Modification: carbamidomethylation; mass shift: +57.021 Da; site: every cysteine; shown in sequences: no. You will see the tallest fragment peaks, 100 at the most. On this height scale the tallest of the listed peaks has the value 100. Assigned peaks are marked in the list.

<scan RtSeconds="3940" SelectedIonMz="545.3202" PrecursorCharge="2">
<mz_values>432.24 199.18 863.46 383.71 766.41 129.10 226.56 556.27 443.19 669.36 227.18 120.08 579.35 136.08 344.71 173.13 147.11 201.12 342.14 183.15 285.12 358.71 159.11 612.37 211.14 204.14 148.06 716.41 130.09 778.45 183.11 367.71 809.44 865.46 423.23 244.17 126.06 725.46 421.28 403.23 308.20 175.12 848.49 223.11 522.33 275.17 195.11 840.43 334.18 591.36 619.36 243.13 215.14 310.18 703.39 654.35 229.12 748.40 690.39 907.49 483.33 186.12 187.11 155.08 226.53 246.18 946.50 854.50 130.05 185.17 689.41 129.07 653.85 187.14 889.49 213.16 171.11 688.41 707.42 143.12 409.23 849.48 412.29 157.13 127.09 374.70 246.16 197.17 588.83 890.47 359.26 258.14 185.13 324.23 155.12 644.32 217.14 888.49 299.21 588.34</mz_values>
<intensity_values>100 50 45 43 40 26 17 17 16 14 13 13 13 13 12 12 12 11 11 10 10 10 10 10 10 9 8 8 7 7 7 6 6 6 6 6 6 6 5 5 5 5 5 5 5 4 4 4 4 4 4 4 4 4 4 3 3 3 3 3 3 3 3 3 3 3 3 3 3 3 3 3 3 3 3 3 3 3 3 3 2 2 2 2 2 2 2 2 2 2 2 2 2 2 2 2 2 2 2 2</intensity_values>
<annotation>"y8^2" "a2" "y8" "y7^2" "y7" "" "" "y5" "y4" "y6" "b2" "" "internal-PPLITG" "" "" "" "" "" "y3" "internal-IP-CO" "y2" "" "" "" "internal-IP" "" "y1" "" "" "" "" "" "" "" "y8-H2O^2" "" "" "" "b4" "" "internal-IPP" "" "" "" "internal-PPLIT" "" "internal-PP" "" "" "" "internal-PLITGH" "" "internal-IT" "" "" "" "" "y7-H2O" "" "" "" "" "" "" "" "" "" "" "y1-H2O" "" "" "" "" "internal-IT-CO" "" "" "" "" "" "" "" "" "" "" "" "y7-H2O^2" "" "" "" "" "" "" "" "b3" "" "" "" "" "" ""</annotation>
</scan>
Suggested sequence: IIPPLITGHE
P(correct): 0.99
Elemental formula: C51H84N12O14
Theoretical neutral mass: 1088.6230 Da
Error: +2.6 ppm
Matched intensity: 55%
Cleavages seen: 8 of 9
Protein's organism: Fervidobacterium pennivorans
Cleavage: one end was not made by the enzyme

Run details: Derived from Fervidobacterium pennivorans DSM 9078. Recorded for this sample: strain: DSM 9078; genome: CP003260. Protein cleavage by trypsin. Spectra were acquired on Orbitrap Exploris 480.